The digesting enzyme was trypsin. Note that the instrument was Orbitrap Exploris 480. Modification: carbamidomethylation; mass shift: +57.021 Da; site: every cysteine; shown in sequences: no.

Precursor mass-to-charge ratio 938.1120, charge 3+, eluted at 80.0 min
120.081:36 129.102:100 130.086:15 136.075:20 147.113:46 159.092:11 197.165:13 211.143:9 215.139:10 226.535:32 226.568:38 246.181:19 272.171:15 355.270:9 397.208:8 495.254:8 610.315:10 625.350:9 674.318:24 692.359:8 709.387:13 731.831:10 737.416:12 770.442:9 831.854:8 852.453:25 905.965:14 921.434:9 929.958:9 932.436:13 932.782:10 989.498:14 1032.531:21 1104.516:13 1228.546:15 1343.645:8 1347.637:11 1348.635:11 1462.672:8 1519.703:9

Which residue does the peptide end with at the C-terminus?
Residue: lysine (K).

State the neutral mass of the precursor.
2811.314 Da, found by subtracting 1.00728 from the m/z and multiplying the difference by 3.

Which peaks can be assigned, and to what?
147.113 y1, 246.181 y2, 737.416 y7, 852.453 y8, 989.498 y9, 495.254 y9++, 1104.516 y10, 1347.637 y12, 674.318 y12++, 1462.672 y13, 731.831 y13++, 1519.703 y14, 355.270 b3, 770.442 b7, 1032.531 b9, 129.102 y1-H2O, 130.086 y1-NH3, 932.436 prec-NH3+++, 120.081 imm(F), 136.075 imm(Y), 159.092 imm(W), 1348.635 y12 isotope

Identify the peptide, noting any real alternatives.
{"KLLENTAFDFNGN(deam)GWDHDTGYGLVK": "95%"}

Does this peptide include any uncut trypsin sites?
It contains 1, located after K1.

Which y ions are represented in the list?
y1, y2, y7, y8, y9, y10, y12, y13 and y14.

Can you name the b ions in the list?
b3, b7 and b9.

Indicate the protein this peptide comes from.
Fervidolysin (fls, Q93LQ6), residues 436 to 460.